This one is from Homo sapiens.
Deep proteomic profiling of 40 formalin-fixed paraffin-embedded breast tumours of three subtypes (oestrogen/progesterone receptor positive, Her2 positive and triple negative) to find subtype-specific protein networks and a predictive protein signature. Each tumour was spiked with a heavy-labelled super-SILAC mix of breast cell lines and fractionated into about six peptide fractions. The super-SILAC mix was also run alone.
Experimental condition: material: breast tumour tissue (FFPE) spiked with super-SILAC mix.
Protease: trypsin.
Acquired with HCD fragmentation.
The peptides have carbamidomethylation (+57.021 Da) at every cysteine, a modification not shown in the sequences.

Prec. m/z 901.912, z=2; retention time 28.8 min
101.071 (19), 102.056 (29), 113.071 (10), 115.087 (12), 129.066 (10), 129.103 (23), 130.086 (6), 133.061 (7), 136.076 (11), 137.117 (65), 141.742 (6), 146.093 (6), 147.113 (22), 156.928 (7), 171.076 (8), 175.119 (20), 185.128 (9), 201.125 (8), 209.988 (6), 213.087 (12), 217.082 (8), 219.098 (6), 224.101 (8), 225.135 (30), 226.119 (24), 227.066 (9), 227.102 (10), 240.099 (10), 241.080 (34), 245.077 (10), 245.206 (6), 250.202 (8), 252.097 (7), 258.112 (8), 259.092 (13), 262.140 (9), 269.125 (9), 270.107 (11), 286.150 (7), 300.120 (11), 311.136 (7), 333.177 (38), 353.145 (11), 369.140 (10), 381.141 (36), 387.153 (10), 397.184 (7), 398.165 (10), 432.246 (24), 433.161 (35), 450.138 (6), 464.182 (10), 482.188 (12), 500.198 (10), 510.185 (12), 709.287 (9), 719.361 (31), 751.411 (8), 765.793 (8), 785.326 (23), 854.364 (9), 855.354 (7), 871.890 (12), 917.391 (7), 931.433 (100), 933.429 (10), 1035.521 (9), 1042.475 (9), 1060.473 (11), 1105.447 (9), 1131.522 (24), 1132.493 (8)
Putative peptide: Q[Deamidated]REEQAEPDGTEVADK, 0.95
Elemental formula: C72H115N21O33
Explained intensity: 41%
Backbone bonds with an ion: 9 of 15
Peaks accounted for:
* 101.071 = imm(Q)
* 102.056 = a1
* 129.103 = y1-18
* 130.086 = y1-17
* 147.113 = y1
* 262.140 = y2
* 269.125 = b2-17
* 270.107 = internal-PDG
* 286.150 = b2
* 333.177 = y3
* 369.140 = internal-EEQ-18
* 387.153 = internal-EEQ
* 397.184 = b3-18
* 398.165 = b3-17
* 432.246 = y4
* 500.198 = internal-PDGTE
* 719.361 = y7
* 854.364 = b7-18
* 855.354 = b7-17
* 931.433 = y9
* 1042.475 = y10-18
* 1060.473 = y10
* 1131.522 = y11